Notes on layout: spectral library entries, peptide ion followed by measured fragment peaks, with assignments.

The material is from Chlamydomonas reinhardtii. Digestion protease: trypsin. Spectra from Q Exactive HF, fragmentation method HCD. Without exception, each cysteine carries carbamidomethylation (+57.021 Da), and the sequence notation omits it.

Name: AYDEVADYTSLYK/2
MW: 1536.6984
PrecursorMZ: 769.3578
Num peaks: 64
113.060 4
129.091 3
129.102 6 y1-18
130.086 4 y1-17
131.070 19
136.076 62 imm(Y)
147.102 100
147.112 8 y1
149.081 35
159.113 2
169.097 2
173.093 2
173.129 4 int(SL-28)
185.117 6
187.110 5
201.123 4 int(SL)
203.128 13
204.135 3
205.107 5
207.113 62 a2
217.082 5 int(DE-28)
221.138 15
223.118 4
229.118 2 int(EV)
235.108 19 b2
240.134 2
245.077 28 int(DE)
251.103 3 int(YD-28)
261.160 3
272.171 2
279.098 17 int(YD)
289.155 3
295.176 3
297.155 2
310.140 4
310.177 12 y2
344.145 10 int(DEV)
350.135 27 b3
380.145 3 int(DYT)
408.139 6 int(YDE)
415.183 3 int(DEVA)
423.259 4 y3
451.182 7 a4
479.175 10 b4
502.194 2
507.210 2 int(YDEV)
510.293 8 y4
520.200 3
532.241 3
533.230 3
550.249 2
611.341 6 y5
620.321 16
633.286 3
733.333 4
774.403 10 y6
889.431 10 y7
930.506 4
960.469 25 y8
1023.565 7
1059.535 10 y9
1188.581 5 y10
1239.631 3
1303.605 9 y11
How sure: confident, 99%

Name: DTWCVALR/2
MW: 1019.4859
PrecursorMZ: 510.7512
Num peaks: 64
110.072 2
112.087 2 imm(R-17)
120.081 4
126.055 5
129.066 4
129.103 3
130.065 8
130.086 1
132.081 8
133.043 3 imm(C(cam))
136.076 2
144.066 25
147.101 3
147.113 2
157.134 2 int(AL-28)
158.092 3 y1-17
159.092 100 imm(W)
170.060 11
170.092 2
171.076 3
171.113 2 int(VA)
175.119 23 y1
185.129 3 int(AL)
187.087 7
189.071 1
189.087 21 a2
199.071 3 b2-18
204.114 4
217.081 10 b2
232.111 5 int(CV-28)
241.099 2
247.091 1
256.109 1
260.108 4 int(CV)
260.140 3
270.124 2
271.176 4 y2-17
288.203 7 y2
302.096 2
319.122 2 int(WC-28)
321.157 2
330.091 2
331.143 6 int(CVA)
342.214 4 y3-17
347.117 5 int(WC)
348.220 1
353.181 1
355.175 1
357.155 4
359.240 24 y3
385.151 5 b3-18
385.685 4
394.200 5 y6-17^2
420.186 1
444.228 2 y7-18^2
458.308 36 y4
527.329 1
600.327 1
601.317 4 y5-17
618.339 68 y5
673.348 1
787.389 1 y6-17
804.417 26 y6
915.452 1
How sure: confident, 99%

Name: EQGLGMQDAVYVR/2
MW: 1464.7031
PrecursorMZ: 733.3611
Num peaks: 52
101.072 23 imm(Q)
102.056 20 a1
110.072 11
113.071 10
129.057 9
129.066 46
129.103 18
131.070 11
136.076 14 imm(Y)
140.235 8
140.498 11
143.118 25
147.076 21
147.102 37
147.113 20
158.092 10 y1-17
169.099 14
175.119 61 y1
183.066 18
183.150 19
211.144 10
212.103 12
223.069 11
224.924 19
228.135 15 int(GLG)
240.098 59 b2-18
242.150 10
258.109 10 b2
274.188 14 y2
297.119 100 b3-18
315.130 18 b3
339.203 14
364.035 10
382.206 17
410.205 17 b4-18
437.252 42 y3
467.227 32 b5-18
513.343 14
536.317 20 y4
585.271 11
598.272 12 b6-18
607.359 43 y5
632.778 11
716.364 29
722.382 37 y6
785.020 10
850.439 38 y7
951.408 11
981.099 12
981.482 34 y8
1038.498 89 y9
1208.605 51 y11
How sure: confident, 99%

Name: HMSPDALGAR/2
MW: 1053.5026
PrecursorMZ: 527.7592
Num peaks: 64
110.072 100 imm(H)
115.087 6
129.102 16
130.086 5
133.043 4
136.075 7
138.066 7
143.081 9
143.118 8 int(LG-28)
147.101 5
147.113 13
148.087 4
158.092 6 y1-17
169.097 5
171.113 8 int(LG)
175.119 28 y1
184.169 4
187.145 4
193.108 63
197.129 7
204.135 6
214.119 12
215.139 4
223.155 12
225.098 4
241.111 12 a2
242.150 4 int(ALG)
251.150 13
255.146 4
257.161 4
269.106 51 b2
272.171 27
279.134 56
284.138 6
285.155 7
308.118 15
312.177 5
320.118 4
343.234 13
356.138 6 b3
356.193 4
357.249 5
383.208 9
476.256 9
487.299 26 y5
511.301 5
512.289 8
560.316 4
562.291 5
602.324 4 y6
613.343 4
631.353 7
684.340 5
699.378 20 y7
702.387 9
714.385 6
729.307 5
768.393 4 y8-18
769.408 4
773.425 7
786.409 49 y8
843.430 6
844.452 4
917.451 25 y9
How sure: confident, 99%